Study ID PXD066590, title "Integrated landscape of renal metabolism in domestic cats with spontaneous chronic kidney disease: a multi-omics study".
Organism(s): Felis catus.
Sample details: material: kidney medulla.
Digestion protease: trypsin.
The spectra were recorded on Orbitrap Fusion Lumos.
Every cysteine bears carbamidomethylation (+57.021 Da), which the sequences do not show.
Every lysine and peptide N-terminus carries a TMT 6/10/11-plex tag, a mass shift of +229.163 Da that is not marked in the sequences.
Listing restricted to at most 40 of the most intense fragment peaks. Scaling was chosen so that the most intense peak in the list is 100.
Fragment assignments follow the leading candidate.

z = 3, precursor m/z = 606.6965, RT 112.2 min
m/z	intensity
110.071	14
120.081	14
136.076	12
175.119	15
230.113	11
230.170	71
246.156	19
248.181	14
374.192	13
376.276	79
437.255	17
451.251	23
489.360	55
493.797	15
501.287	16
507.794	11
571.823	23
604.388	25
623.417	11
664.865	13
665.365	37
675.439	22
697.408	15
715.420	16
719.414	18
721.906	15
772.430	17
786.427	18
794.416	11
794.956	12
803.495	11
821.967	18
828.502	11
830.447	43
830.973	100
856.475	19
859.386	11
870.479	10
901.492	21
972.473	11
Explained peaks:
mz,ion
376.276,y1
230.170,intact tag
489.360,y2
665.365,b10 2+
604.388,y3
856.475,b6-NH3
719.414,y4
437.255,b6 2+
493.797,b7 2+
721.906,b11 2+
First choice: TTIGRDLIDDLK
Certainty: firm
PTMs: only the fixed ones
Precursor mass error: +0.7 ppm
Matched intensity: 39%
Bond coverage: 6 of 11
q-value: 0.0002
Residues whose order the peaks leave open: T1-D6